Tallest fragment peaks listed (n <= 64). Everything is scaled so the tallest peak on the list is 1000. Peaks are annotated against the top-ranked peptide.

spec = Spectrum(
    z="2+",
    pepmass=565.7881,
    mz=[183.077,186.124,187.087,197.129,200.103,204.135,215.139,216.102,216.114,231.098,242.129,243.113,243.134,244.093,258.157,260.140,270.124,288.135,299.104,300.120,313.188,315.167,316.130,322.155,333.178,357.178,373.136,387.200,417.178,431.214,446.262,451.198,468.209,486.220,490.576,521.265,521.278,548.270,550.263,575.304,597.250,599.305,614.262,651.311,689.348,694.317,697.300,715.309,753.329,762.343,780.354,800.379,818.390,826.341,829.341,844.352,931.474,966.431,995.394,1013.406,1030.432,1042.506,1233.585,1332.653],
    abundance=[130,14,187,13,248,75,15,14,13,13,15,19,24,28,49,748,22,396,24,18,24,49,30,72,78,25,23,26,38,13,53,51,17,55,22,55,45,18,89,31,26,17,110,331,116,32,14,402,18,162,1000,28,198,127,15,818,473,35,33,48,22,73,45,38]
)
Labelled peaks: 204.135 y2, 333.178 y3, 446.262 y4, 575.304 y5, 689.348 y6, 818.390 y7, 931.474 y8, 200.103 b2, 313.188 b3, 186.124 y2-H2O, 315.167 y3-H2O, 800.379 y7-H2O, 1042.506 y9-NH3, 521.265 y9-H2O 2+, 183.077 b2-NH3, 357.178 int. LEN, 373.136 int. ENE, 486.220 int. LENE
Top candidate: AQLENEIEGK
How sure: 99%
Runners-up: none
Calculated mass: 1129.5615 Da
Species: Saccharomyces cerevisiae

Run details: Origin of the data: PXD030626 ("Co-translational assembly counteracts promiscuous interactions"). The origin of the sample is Saccharomyces cerevisiae. Sample conditions: material: affinity pull-down eluate. The protease here was trypsin. Spectrometer: Orbitrap Fusion Lumos. The peak lists were processed by MaxQuant, which moves fragments of known charge to their 1+ m/z.